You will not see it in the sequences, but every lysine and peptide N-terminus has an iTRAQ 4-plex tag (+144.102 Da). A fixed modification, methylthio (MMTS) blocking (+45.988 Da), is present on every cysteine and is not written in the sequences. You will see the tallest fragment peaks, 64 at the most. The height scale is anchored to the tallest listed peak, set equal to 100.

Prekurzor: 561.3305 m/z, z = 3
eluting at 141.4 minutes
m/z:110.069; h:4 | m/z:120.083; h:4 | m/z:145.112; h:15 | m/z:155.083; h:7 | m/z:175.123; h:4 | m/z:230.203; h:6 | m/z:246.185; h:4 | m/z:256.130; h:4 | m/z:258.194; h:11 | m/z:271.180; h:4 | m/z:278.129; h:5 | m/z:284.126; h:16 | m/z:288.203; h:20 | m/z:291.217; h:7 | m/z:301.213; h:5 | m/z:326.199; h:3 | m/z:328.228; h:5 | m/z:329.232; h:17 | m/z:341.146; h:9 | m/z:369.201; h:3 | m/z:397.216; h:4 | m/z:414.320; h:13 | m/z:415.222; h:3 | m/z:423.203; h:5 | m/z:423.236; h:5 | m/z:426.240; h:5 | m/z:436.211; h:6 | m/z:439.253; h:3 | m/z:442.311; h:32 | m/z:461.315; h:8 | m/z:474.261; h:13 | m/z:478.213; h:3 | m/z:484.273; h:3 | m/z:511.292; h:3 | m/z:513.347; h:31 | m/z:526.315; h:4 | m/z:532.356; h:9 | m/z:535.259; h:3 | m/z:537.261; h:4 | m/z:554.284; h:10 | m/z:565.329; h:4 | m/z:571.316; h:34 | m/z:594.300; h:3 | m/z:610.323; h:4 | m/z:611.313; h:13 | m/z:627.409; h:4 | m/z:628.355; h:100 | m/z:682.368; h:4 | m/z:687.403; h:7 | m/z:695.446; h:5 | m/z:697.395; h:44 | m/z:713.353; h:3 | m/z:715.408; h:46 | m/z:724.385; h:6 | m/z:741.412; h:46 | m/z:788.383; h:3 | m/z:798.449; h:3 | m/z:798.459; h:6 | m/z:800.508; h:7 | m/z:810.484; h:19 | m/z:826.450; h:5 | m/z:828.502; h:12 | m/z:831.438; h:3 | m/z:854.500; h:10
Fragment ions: 288.203 (y2+ +IR), 474.261 (y4+ +GE), 571.316 (y5+ +P), 741.412 (y7+ +LG), 854.500 (y8+ +I), 258.194 (b1+ +I), 329.232 (b2+ +A), 442.311 (b3+ +L), 513.347 (b4+ +A), 715.408 (b6+ +DS), 828.502 (b7+ +L), 271.180 (y2-NH3+), 554.284 (y5-NH3+), 610.323 (y6-H2O+), 611.313 (y6-NH3+), 724.385 (y7-NH3+), 697.395 (b6-H2O+), 810.484 (b7-H2O+), 230.203 (a1+), 414.320 (a3+), 341.146 (int(GPGE))
Matches:
#1 IALADSLILGPGEIR	99%
Mods: only the fixed ones; Monoisotopic mass: 1680.9896 Da; Explained intensity: 56%; Bond coverage: 10 of 14; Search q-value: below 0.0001; From protein: Ribonuclease 3 (rnc, A0A2W1K518); Species: Acidithiobacillus ferrooxidans; Residues whose order the peaks leave open: D5-S6, L9-G10, G12-E13, I14-R15

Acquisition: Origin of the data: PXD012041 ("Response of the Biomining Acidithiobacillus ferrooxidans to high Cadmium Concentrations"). The specimen is from Acidithiobacillus ferrooxidans ATCC 53993. Conditions of this sample: strain: ATCC 53993; material: cells; itraq mix: control (114), adapted to 100 mM CdSO4 (115), 60 min shock in 75 mM CdSO4 (116). Digestion protease: trypsin. Instrument | TripleTOF 5600.